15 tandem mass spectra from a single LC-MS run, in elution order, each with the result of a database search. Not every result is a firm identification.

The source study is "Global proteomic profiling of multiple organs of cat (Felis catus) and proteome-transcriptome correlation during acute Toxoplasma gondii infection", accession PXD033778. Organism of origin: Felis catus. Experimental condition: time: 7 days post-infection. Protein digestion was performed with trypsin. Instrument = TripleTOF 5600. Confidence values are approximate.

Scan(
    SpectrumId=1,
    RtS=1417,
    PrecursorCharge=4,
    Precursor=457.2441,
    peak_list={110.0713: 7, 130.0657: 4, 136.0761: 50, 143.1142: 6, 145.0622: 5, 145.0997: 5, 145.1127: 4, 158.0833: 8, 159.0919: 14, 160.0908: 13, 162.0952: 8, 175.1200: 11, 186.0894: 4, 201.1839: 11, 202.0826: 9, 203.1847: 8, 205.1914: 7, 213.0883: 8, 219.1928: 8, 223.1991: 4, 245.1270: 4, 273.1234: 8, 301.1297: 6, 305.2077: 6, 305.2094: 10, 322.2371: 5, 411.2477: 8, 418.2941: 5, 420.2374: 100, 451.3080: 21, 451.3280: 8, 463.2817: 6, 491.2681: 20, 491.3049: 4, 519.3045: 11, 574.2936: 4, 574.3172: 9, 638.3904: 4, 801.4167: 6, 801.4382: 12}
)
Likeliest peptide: [iTRAQ8plex]-DAYSGGAVNLYHVR [90%]
Mods: an iTRAQ 8-plex tag on the N-terminus
Chemical formula: C74[13C]7H124N23[15N]O24
Interpreted peaks: H immonium 110.0713; Y immonium 136.0761; SG internal 145.0622; y1 175.1200; GGA internal 186.0894; SGG internal 202.0826; YH internal 301.1297; y3 411.2477; b1 420.2374; a2 463.2817; b2 491.2681; y4 574.3172; y6 801.4382

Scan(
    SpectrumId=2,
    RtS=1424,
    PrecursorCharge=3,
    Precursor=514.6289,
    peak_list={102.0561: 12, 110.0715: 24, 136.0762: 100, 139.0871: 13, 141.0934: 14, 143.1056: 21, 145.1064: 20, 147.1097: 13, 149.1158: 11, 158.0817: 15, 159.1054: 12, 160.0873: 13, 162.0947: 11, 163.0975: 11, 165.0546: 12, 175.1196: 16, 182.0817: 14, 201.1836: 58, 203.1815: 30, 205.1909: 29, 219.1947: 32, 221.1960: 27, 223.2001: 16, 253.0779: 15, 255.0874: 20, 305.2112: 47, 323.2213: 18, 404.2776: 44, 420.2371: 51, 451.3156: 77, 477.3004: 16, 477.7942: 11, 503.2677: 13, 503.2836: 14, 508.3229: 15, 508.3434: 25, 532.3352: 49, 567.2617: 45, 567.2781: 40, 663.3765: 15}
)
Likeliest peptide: [iTRAQ8plex]-VQMEELGK[iTRAQ8plex] [99%]
Mods: an iTRAQ 8-plex tag on the N-terminus and an iTRAQ 8-plex tag on K8
Chemical formula: C53[13C]14H116N16[15N]2O20S
Interpreted peaks: intact tag 305.2112; b1 404.2776; y1 451.3156; y2 508.3434; b2 532.3352; b3 663.3765

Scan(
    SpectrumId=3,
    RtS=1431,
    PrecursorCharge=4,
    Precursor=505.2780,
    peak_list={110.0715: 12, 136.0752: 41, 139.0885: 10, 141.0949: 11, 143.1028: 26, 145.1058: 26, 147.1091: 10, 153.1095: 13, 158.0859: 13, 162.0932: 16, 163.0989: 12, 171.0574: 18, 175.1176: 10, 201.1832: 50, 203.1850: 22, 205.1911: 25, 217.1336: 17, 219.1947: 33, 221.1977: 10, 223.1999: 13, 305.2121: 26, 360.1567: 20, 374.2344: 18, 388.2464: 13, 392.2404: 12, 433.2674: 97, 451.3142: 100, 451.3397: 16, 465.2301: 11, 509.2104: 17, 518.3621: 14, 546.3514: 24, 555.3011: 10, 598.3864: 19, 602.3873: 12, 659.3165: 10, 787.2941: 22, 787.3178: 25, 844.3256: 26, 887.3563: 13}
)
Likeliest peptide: [iTRAQ8plex]-TITVALADGGRPDNTGR [60%]; or other [40%]
Interpreted peaks: y1 175.1176; intact tag 305.2121; y9²⁺ 465.2301; b3-H2O 602.3873; y6 659.3165

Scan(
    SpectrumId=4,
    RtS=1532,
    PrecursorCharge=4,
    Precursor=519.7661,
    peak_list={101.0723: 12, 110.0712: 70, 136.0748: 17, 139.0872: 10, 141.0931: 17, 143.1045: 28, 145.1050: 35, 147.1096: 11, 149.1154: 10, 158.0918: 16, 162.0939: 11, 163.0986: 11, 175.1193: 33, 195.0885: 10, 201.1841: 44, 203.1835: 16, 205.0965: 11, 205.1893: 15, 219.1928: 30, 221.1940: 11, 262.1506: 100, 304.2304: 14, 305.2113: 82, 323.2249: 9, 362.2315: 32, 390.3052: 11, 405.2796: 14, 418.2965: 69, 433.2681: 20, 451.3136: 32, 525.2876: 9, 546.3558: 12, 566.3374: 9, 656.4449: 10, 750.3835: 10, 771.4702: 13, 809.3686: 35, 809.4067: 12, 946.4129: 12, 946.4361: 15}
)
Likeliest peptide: [iTRAQ8plex]-LQGDANNLHGFEVDSR [90%]
Mods: an iTRAQ 8-plex tag on the N-terminus
Chemical formula: C81[13C]7H138N27[15N]O30
Interpreted peaks: Q immonium 101.0723; H immonium 110.0712; y1-NH3 158.0918; y1 175.1193; y2 262.1506; intact tag 305.2113; a1 390.3052; b1 418.2965; b2 546.3558; y8 946.4361

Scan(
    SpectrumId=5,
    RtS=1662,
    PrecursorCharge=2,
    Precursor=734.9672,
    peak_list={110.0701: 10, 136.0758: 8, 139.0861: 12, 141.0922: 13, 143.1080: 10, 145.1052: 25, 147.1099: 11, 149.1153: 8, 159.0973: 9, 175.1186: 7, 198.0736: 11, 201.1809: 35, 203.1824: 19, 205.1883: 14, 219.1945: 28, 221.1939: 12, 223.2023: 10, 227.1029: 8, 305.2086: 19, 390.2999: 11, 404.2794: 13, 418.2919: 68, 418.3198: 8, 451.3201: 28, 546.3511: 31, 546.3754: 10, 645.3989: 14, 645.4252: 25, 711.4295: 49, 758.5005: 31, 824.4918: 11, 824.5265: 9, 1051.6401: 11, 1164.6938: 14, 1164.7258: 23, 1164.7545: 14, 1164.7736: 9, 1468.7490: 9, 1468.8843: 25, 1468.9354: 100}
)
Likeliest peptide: [iTRAQ8plex]-IQVLPYK[iTRAQ8plex] [98%]
Mods: an iTRAQ 8-plex tag on the N-terminus and an iTRAQ 8-plex tag on K7
Chemical formula: C56[13C]14H117N15[15N]2O16
Interpreted peaks: Y immonium 136.0758; intact tag 305.2086; a1 390.2999; b1 418.2919; y1 451.3201; b2 546.3511; b3 645.4252; y3 711.4295; b4 758.5005; y4 824.5265; y6 1051.6401; parent 1468.9354

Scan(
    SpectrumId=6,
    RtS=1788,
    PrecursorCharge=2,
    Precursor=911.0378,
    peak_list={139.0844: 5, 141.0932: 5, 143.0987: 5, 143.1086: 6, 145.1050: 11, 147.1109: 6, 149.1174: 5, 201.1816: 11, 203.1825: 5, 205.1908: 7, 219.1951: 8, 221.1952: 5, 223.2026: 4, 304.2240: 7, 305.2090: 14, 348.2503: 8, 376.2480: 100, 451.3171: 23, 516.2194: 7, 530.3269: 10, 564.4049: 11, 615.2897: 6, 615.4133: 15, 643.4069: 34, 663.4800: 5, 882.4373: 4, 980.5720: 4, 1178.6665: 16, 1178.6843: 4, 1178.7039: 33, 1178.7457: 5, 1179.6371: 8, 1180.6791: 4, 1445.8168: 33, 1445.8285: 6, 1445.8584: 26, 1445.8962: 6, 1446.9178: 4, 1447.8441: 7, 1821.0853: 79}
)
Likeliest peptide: [iTRAQ8plex]-APGIPTGMEVLK[iTRAQ8plex] [99%]
Mods: an iTRAQ 8-plex tag on the N-terminus and an iTRAQ 8-plex tag on K12
Chemical formula: C68[13C]14H141N19[15N]2O22S
Interpreted peaks: a1 348.2503; b1 376.2480; y1 451.3171; b3 530.3269; y2 564.4049; a4 615.4133; b4 643.4069; y3 663.4800; y6 980.5720; y8 1178.6843; y11 1445.8285

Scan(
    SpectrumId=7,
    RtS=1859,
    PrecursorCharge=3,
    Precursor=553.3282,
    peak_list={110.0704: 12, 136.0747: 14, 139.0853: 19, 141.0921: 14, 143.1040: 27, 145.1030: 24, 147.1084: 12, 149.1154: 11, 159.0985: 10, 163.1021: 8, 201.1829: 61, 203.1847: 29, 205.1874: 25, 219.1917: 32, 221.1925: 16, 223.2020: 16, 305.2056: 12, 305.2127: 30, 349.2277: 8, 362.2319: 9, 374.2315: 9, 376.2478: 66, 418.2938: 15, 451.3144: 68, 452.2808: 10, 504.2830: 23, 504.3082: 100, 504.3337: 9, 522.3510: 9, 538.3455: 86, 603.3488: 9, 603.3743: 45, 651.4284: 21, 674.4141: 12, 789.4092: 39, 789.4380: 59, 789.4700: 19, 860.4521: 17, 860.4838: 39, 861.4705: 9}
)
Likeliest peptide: [iTRAQ8plex]-AQVADAFLSK[iTRAQ8plex] [99%]
Mods: an iTRAQ 8-plex tag on the N-terminus and an iTRAQ 8-plex tag on K10
Chemical formula: C61[13C]14H124N18[15N]2O21
Interpreted peaks: intact tag 305.2127; b1 376.2478; y1 451.3144; b2 504.3082; y2 538.3455; b3 603.3743; y3 651.4284; b4 674.4141; b5 789.4380; b6 860.4838

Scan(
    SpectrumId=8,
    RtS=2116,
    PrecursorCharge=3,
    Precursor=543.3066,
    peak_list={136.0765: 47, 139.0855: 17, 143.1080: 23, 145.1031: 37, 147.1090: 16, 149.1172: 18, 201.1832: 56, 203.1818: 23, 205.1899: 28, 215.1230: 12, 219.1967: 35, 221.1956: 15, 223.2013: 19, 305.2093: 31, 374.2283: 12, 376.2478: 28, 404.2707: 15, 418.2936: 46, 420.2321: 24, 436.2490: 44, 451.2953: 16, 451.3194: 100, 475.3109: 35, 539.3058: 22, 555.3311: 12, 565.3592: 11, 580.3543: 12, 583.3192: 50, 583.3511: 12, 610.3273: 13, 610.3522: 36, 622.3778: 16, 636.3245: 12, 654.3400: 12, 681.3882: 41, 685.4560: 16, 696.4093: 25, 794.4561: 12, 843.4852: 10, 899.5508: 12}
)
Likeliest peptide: [iTRAQ8plex]-MFIFYGNK[iTRAQ8plex] [99%]
Mods: an iTRAQ 8-plex tag on the N-terminus and an iTRAQ 8-plex tag on K8
Chemical formula: C64[13C]14H118N16[15N]2O17S
Interpreted peaks: Y immonium 136.0765; intact tag 305.2093; b1 436.2490; y1 451.3194; a2 555.3311; y2 565.3592; b2 583.3192; y3 622.3778; b3 696.4093; b4 843.4852

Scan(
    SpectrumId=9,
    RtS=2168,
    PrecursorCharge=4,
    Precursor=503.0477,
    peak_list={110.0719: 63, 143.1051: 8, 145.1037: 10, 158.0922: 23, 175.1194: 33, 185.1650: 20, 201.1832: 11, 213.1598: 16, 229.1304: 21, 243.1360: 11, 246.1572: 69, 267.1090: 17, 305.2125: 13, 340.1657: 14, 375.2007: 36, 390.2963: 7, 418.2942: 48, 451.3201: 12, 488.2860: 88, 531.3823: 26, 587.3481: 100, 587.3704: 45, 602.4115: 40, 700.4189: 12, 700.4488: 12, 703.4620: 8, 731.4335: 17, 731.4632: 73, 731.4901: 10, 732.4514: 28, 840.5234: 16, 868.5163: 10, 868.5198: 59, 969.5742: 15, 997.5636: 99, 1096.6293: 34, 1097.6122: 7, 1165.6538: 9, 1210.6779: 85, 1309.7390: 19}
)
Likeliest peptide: [iTRAQ8plex]-LLAEHEVNVLVLEAR [99%]
Mods: an iTRAQ 8-plex tag on the N-terminus
Chemical formula: C83[13C]7H153N24[15N]O26
Interpreted peaks: H immonium 110.0719; y1-NH3 158.0922; y1 175.1194; VL-CO internal 185.1650; VL internal 213.1598; y2-NH3 229.1304; LE internal 243.1360; y2 246.1572; EH internal 267.1090; intact tag 305.2125; y3 375.2007; a1 390.2963; b1 418.2942; y4 488.2860; b2 531.3823; y5 587.3481; b3 602.4115; y6 700.4488; b4 731.4632; a5 840.5234; b5 868.5198; a6 969.5742; b6 997.5636; b7 1096.6293; b8 1210.6779; b9 1309.7390

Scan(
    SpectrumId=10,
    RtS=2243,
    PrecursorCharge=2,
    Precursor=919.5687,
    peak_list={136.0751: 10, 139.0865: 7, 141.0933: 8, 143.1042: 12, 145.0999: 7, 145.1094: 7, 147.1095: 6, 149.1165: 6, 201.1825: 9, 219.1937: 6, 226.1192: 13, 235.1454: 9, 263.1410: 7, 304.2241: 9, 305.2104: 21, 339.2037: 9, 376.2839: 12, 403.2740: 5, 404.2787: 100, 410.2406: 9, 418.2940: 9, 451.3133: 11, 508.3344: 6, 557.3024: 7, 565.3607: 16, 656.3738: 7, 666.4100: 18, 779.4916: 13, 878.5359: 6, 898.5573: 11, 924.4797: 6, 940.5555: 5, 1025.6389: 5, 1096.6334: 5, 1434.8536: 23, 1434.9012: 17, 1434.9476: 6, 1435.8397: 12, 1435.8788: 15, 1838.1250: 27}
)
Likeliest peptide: [iTRAQ8plex]-VPQIAFVITGGK[iTRAQ8plex] [99%]
Mods: an iTRAQ 8-plex tag on the N-terminus and an iTRAQ 8-plex tag on K12
Chemical formula: C72[13C]14H144N20[15N]2O21
Interpreted peaks: PQ internal 226.1192; intact tag 305.2104; PQI internal 339.2037; a1 376.2839; b1 404.2787; PQIA internal 410.2406; y1 451.3133; y2 508.3344; PQIAF internal 557.3024; y3 565.3607; PQIAFV internal 656.3738; y4 666.4100; y5 779.4916; y7 1025.6389; y11 1434.8536; parent 1838.1250

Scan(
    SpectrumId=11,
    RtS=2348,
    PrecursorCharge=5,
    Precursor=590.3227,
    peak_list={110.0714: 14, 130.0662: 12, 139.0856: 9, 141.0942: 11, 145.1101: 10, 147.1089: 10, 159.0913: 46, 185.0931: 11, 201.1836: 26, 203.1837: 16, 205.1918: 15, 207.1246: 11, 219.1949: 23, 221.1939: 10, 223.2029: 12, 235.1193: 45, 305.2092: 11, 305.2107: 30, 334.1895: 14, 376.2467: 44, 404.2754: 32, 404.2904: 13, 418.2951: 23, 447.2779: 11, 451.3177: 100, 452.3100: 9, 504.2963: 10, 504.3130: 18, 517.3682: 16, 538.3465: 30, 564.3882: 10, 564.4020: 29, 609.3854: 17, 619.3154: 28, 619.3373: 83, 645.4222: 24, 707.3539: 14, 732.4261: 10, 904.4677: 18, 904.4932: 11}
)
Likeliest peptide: [iTRAQ8plex]-AQDLGDTTTLEDPHVIMEILK[iTRAQ8plex] [90%]
Mods: an iTRAQ 8-plex tag on the N-terminus and an iTRAQ 8-plex tag on K21
Chemical formula: C115[13C]14H215N31[15N]2O42S
Interpreted peaks: H immonium 110.0714; intact tag 305.2107; PHV internal 334.1895; b1 376.2467; y1 451.3177; b2 504.3130; y2 564.4020; b3 619.3373; PHVIME internal 707.3539; b4 732.4261; b6 904.4677

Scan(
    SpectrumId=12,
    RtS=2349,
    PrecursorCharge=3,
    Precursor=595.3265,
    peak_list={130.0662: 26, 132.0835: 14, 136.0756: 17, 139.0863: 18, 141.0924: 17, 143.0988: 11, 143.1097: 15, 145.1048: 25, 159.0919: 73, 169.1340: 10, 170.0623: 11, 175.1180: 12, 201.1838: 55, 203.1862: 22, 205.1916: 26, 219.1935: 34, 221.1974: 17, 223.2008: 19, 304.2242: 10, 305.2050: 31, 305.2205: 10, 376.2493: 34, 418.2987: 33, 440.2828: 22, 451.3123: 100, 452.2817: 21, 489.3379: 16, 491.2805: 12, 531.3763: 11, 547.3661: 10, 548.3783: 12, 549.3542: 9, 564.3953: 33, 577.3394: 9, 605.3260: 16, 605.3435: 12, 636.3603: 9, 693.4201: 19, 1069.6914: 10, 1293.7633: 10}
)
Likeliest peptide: [iTRAQ8plex]-WNWNEWLK[iTRAQ8plex] [90%]
Mods: an iTRAQ 8-plex tag on the N-terminus and an iTRAQ 8-plex tag on K8
Chemical formula: C72[13C]14H122N20[15N]2O19
Interpreted peaks: W immonium 159.0919; y1 451.3123; y2-NH3 547.3661; y2 564.3953; a2 577.3394; b2 605.3435

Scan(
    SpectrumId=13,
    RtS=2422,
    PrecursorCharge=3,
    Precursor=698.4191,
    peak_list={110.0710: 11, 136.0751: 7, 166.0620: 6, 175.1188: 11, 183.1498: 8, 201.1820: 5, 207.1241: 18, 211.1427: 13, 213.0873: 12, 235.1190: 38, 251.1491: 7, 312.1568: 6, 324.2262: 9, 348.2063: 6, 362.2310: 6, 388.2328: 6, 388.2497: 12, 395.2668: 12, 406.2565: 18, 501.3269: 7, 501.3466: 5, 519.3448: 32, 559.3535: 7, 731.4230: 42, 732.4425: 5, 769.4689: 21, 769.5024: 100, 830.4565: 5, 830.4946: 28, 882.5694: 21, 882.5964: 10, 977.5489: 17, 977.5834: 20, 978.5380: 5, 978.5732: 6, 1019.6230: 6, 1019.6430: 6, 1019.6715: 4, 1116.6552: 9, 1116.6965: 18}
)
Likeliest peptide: [iTRAQ8plex]-TIPDVFPHLPLIAVTR [99%]
Mods: an iTRAQ 8-plex tag on the N-terminus
Chemical formula: C92[13C]7H161N24[15N]O24
Interpreted peaks: H immonium 110.0710; y1 175.1188; IP-CO internal 183.1498; PH-CO internal 207.1241; IP internal 211.1427; PD internal 213.0873; PH internal 235.1190; HL internal 251.1491; PDV internal 312.1568; LPL internal 324.2262; PLIA internal 395.2668; b1 406.2565; b2-H2O 501.3269; b2 519.3448; y5 559.3535; b4 731.4230; y7 769.5024; b5 830.4946; y8 882.5694; b6 977.5489; y9 1019.6430; y10 1116.6965

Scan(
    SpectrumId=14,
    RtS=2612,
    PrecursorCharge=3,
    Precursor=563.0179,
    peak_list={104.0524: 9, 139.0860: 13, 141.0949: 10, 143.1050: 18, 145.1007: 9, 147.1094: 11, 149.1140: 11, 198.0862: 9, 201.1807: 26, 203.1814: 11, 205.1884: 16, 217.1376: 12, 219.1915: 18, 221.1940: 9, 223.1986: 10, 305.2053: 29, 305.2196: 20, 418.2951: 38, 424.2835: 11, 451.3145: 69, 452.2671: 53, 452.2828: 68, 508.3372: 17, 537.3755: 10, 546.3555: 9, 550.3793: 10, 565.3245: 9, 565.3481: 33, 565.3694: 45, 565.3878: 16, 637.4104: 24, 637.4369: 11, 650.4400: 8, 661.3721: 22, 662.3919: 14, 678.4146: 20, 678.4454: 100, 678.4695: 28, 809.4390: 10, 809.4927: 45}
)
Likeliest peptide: [iTRAQ8plex]-FLLMLQSVK[iTRAQ8plex] [99%]
Mods: an iTRAQ 8-plex tag on the N-terminus and an iTRAQ 8-plex tag on K9
Chemical formula: C65[13C]14H135N17[15N]2O18S
Interpreted peaks: M immonium 104.0524; a1 424.2835; y1 451.3145; b1 452.2828; a2 537.3755; y2 550.3793; b2 565.3694; y3 637.4104; a3 650.4400; b3 678.4454; b4 809.4927

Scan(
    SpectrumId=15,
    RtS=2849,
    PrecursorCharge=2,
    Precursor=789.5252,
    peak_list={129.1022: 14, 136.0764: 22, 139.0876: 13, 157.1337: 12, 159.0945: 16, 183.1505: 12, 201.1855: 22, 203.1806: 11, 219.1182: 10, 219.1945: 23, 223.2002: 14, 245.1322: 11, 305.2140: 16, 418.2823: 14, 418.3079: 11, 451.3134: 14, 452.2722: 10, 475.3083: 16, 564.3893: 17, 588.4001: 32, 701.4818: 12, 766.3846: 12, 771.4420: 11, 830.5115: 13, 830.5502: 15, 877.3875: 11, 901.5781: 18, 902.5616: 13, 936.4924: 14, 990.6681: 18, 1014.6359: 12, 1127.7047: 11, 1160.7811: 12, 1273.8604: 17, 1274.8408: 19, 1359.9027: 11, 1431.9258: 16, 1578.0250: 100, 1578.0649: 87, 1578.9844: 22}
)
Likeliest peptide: [iTRAQ8plex]-LGLLEALLK[iTRAQ8plex] [90%]
Mods: an iTRAQ 8-plex tag on the N-terminus and an iTRAQ 8-plex tag on K9
Chemical formula: C60[13C]14H132N16[15N]2O18
Interpreted peaks: y1 451.3134; b2 475.3083; y2 564.3893; b3 588.4001; b4 701.4818; b5 830.5115; b6 901.5781; y6 990.6681; b7 1014.6359